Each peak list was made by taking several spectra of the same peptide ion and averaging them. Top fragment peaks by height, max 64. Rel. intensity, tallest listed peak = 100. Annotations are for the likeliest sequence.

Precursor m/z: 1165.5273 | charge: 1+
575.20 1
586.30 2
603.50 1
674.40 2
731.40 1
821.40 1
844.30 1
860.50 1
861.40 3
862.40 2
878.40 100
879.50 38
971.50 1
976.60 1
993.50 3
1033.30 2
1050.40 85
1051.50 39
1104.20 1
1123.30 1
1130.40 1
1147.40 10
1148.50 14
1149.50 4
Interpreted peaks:
y(7)	878.40
y(8) +D	993.50
y(9) +G	1050.40
y(7)-NH3	861.40
prec-H2O	1147.40
prec-NH3	1148.50
y(7) M+1	879.50
y(9) M+1	1051.50
Top hit: DGDGFAWIER [99%]
Theoretical neutral mass: 1164.5200 Da
Explained intensity: 92%
Protein's organism: Escherichia coli
Order not fixed by the main ion series: G4-R10

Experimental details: Organism: Escherichia coli. Fragment ions were generated by CID. Low-resolution MS/MS; allow 0.5 m/z on fragment masses.